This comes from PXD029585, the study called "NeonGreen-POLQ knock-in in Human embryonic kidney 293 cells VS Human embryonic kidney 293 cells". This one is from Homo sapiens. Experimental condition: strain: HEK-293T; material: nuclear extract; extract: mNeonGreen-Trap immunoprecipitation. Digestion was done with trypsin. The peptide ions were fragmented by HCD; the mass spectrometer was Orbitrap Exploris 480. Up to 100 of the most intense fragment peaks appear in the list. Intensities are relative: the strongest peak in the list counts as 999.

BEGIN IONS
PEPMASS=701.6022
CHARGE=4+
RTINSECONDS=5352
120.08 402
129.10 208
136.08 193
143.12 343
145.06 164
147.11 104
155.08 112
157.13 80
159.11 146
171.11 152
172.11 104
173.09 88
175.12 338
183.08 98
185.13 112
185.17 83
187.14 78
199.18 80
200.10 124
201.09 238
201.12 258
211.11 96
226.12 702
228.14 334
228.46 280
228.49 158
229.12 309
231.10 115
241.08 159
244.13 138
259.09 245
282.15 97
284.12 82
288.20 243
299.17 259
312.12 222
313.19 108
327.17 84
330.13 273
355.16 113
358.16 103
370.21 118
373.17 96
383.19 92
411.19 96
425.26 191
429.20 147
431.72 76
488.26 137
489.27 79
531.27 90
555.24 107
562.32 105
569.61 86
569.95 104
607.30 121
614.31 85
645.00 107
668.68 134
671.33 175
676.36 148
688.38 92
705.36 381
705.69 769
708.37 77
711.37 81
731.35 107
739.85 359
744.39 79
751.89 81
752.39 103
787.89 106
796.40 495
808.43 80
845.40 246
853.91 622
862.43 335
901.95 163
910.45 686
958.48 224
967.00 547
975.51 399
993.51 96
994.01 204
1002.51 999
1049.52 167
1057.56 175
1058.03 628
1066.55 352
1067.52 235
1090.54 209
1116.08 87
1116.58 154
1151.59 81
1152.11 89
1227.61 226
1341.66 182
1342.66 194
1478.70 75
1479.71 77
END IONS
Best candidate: GSVEEAVQALIDLHNHDLGENHHLR, high, 99%
Mods: none
Calculated mass: 2802.3798 Da
Precursor error: -0.0 ppm
Intensity explained: 77%
Backbone bonds with an ion: 22 of 24
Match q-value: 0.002
Protein match: Polypyrimidine tract-binding protein 1 (PTBP1, P26599)
Organism: Homo sapiens
Termini: one end was not made by the enzyme
Peak annotations: y17(2+) (1002.51), b3-18 (226.12), y15(2+) (910.45), y18-17(2+) (1058.03), y14(2+) (853.91), y16(2+) (967.00), y13(2+) (796.40), y8 (975.51), y12(2+) (739.85), y18(2+) (1066.55), AV-28 internal (143.12), y1 (175.12), y7 (862.43), VQ internal (228.14), VE internal (229.12), EEA internal (330.13), AVQ internal (299.17), VE-28 internal (201.12), y7-17 (845.40), EE internal (259.09), y2 (288.20), EA internal (201.09), y10 (1227.61), y8-17 (958.48), EEA-18 internal (312.12), y9 (1090.54), y17-17(2+) (994.01), y11 iso1 (1342.66), y3 (425.26), y11 (1341.66), y11(2+) (671.33), b2 (145.06), y15-17(2+) (901.95), EE-18 internal (241.08), y19(2+) iso1 (1116.58), AV internal (171.11), y5 (676.36), VEEA internal (429.20), b3 (244.13), y8(2+) (488.26), y17(3+) (668.68), QA internal (200.10), y15(3+) (607.30), AVQA internal (370.21), EE-28 internal (231.10), b4-18 (355.16), AL internal (185.13), QAL internal (313.19), y12-17(2+) (731.35), b6-18 (555.24), y16(3+) (645.00), y13-17(2+) (787.89), y4 (562.32), y14(3+) iso1 (569.95), QA-28 internal (172.11), VEE internal (358.16), EA-18 internal (183.08), y17-18(2+) (993.51), VE-18 internal (211.11), b4 (373.17), y13(3+) (531.27), EA-28 internal (173.09), y19(2+) (1116.08), y14(3+) (569.61), y10(2+) (614.31), y18(3+) (711.37), y20(2+) (1151.59), AL-28 internal (157.13), y19(3+) (744.39), y12 iso1 (1479.71), y7(2+) (431.72), y12 (1478.70)